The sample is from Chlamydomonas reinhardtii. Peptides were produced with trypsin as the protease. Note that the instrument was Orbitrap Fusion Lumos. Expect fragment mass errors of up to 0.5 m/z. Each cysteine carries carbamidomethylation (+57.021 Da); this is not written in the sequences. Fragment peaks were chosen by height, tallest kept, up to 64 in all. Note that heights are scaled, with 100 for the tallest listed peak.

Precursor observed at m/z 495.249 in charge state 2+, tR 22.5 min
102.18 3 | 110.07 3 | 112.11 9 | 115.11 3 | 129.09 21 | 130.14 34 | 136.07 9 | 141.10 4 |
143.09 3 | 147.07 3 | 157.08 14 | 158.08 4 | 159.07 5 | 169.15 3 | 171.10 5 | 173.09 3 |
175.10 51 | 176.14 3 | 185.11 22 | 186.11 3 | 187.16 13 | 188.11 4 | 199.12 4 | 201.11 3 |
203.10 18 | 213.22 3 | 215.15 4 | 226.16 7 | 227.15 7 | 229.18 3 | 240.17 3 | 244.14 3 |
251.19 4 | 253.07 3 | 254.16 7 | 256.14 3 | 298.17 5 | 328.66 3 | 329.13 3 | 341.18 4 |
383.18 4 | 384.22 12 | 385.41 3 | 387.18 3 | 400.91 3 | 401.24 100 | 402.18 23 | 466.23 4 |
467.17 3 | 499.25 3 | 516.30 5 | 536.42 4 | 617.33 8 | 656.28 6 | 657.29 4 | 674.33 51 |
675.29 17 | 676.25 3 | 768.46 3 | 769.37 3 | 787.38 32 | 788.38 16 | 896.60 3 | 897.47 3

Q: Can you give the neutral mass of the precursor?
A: By the relation M = (m/z − 1.00728) × 2, M is 988.483 Da.

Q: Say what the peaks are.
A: 401.24 -> y3 | 516.30 -> y4 | 617.33 -> y5 | 674.33 -> y6 | 787.38 -> y7 | 203.10 -> b2 | 157.08 -> y1-H2O | 383.18 -> y3-H2O | 384.22 -> y3-NH3 | 499.25 -> y4-NH3 | 656.28 -> y6-H2O | 769.37 -> y7-H2O | 185.11 -> b2-H2O | 298.17 -> b3-H2O | 175.10 -> y1 or a2 | 385.41 -> y3-NH3 iso1 | 402.18 -> y3 iso1 | 675.29 -> y6 iso1 | 788.38 -> y7 iso1

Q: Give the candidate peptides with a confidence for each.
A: TTLGTDPER
Conf.: almost certain, 99%

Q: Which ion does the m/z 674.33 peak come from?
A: The signal at m/z 674.33 is annotated y6: the last 6 residues (GTDPER), charge 1+.

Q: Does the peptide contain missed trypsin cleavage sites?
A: No site was missed.